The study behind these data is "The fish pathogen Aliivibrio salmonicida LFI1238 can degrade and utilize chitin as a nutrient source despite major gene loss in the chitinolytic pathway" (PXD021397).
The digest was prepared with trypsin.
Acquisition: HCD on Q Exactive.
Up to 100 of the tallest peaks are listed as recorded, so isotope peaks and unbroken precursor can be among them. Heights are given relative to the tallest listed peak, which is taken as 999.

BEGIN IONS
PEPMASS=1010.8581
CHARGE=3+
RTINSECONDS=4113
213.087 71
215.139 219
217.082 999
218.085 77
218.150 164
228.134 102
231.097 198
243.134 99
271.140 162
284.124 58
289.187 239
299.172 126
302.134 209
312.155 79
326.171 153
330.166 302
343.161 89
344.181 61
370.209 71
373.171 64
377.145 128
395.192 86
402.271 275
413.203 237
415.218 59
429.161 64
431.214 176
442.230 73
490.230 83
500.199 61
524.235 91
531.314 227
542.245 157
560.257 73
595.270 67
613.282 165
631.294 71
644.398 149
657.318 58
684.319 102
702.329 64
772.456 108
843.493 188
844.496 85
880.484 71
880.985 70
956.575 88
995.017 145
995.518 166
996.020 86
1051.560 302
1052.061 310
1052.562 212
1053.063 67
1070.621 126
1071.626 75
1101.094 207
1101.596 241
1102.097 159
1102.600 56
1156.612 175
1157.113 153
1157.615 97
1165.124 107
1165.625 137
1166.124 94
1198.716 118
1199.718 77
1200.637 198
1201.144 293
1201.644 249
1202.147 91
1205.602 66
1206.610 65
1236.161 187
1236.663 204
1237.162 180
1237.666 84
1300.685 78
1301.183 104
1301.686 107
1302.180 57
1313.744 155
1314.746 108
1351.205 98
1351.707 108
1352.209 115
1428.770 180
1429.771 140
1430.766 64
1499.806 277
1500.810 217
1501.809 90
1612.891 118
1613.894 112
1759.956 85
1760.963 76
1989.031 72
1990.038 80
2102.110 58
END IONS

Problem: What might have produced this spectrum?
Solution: SELTEAAQVLNDFLADDKNLAQIELAAK
Confidence: 99%

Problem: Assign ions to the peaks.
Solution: 217.082 b(2), 1052.061 y(19)^2 M+1, 330.166 b(3), 1051.560 y(19)^2, 1201.144 y(22)^2 M+1, 1499.806 y(14), 402.271 y(4), 1201.644 y(22)^2 M+2, 1101.596 y(20)^2 M+1, 289.187 y(3), 413.203 b(4)-H2O, 531.314 y(5), 215.139 internal-LT, 1500.810 y(14) M+1, 1052.562 y(19)^2 M+2, 302.134 internal-TEA, 1101.094 y(20)^2, 1236.663 y(23)^2 M+1, 231.097 internal-TE, 1200.637 y(22)^2, 843.493 y(8), 1236.161 y(23)^2, 1237.162 y(23)^2 M+2, 1428.770 y(13), 431.214 b(4), 1156.612 y(21)-NH3^2, 995.518 y(18)^2 M+1, 613.282 b(6)-H2O, 218.150 y(2), 271.140 internal-AAQ, 1102.097 y(20)^2 M+2, 542.245 b(5)-H2O, 1313.744 y(12), 326.171 internal-ELT-H2O, 1157.113 y(21)-NH3^2 M+1, 644.398 y(6), 995.017 y(18)^2, 1429.771 y(13) M+1, 1165.625 y(21)^2 M+1, 377.145 internal-NDF, 1070.621 y(10), 299.172 internal-AQV, 1198.716 y(11), 1612.891 y(15), 1352.209 y(25)^2 M+2, 1613.894 y(15) M+1, 1314.746 y(12) M+1, 1351.707 y(25)^2 M+1, 772.456 y(7), 1301.686 y(24)^2 M+2, 1165.124 y(21)^2, 1301.183 y(24)^2 M+1, 684.319 b(7)-H2O, 228.134 internal-QV, 243.134 internal-EL, 1351.205 y(25)^2, 1157.615 y(21)-NH3^2 M+2, 1166.124 y(21)^2 M+2, 1202.147 y(22)^2 M+3, 1501.809 y(14) M+2, 343.161 internal-LND, 956.575 y(9), 996.020 y(18)^2 M+2, 844.496 y(8) M+1, 1759.956 y(16), 1237.666 y(23)^2 M+3, 490.230 internal-LNDF, 1990.038 y(18) M+1, 312.155 b(3)-H2O, 1300.685 y(24)^2, 218.085 b(2) M+1, 1199.718 y(11) M+1, 1760.963 y(16) M+1, 1071.626 y(10) M+1, 442.230 internal-VLND, 560.257 b(5), 1989.031 y(18), 631.294 b(6), 880.484 y(16)^2, 370.209 internal-AAQV, 213.087 internal-TE-H2O, 880.985 y(16)^2 M+1, 1053.063 y(19)^2 M+3, 373.171 internal-TEAA, 702.329 b(7), 1430.766 y(13) M+2, 344.181 internal-ELT, 415.218 internal-LTEA, 284.124 internal-TEA-H2O, 2102.110 y(19), 1302.180 y(24)^2 M+3, 1102.600 y(20)^2 M+3

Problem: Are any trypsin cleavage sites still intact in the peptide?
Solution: 1 missed: after K18.